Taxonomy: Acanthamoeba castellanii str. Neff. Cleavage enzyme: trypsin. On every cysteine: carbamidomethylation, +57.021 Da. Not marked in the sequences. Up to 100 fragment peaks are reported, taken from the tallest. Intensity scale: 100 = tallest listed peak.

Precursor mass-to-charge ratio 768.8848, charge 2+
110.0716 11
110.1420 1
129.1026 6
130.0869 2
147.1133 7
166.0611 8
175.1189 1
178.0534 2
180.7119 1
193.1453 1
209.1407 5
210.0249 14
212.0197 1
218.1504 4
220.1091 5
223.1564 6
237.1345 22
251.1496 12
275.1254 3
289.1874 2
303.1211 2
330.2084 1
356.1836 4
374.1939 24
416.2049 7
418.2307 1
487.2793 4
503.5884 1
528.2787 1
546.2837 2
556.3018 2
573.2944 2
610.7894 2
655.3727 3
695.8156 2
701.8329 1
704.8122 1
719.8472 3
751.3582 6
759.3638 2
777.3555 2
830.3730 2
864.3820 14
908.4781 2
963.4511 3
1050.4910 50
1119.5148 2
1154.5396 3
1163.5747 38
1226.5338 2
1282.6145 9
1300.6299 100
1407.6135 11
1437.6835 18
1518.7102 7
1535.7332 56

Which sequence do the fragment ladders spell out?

Precursor (2+) at m/z 768.8848: neutral mass 1535.755 Da.

y fragments, read from the C-terminus, starting with one water and one proton (19.018):
y1 147.1133: +128.0955 = K
y2 218.1504: +71.0371 = A
y3 289.1874: +71.0370 = A
y4 418.2307: +129.0433 = E
y5 546.2837: +128.0530 = Q
y7 777.3555: +231.0718 = a gap, perhaps A + C(+57.02)
y8 864.3820: +87.0265 = S
y9 963.4511: +99.0691 = V
y10 1050.4910: +87.0399 = S
y11 1163.5747: +113.0837 = L/I
y12 1300.6299: +137.0552 = H
y13 1437.6835: +137.0536 = H
Beyond the last y ion, up to the whole peptide (MH+): 99.08 = V

b ladder (N-terminus first), start = proton (1.007):
b2 237.1345: +236.1272 = a gap, perhaps H + V
b3 374.1939: +137.0594 = H
b4 487.2793: +113.0854 = L/I

These singly charged ions give only part of the sequence: VHHLSVS[231.0718]QEAAK. Any L could be I.

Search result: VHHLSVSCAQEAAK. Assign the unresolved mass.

231.0718: C(cam)A, 231.068 by calculation
Its calculated mass is 1535.751 Da, and the precursor gives 1535.755.

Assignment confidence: almost certain
Peak annotations:
110.07: immonium H
129.10: y1-H2O
130.09: y1-NH3
147.11: y1
209.14: a2
218.15: y2
223.16: HL-CO internal
237.13: b2
251.15: HL internal
275.13: HH internal
289.19: y3
356.18: b3-H2O
374.19: b3
418.23: y4
487.28: b4
528.28: y5-H2O
546.28: y5
556.30: b5-H2O
655.37: b6-H2O
777.36: y7
864.38: y8
963.45: y9
1050.49: y10
1163.57: y11
1282.61: y12-H2O
1300.63: y12
1437.68: y13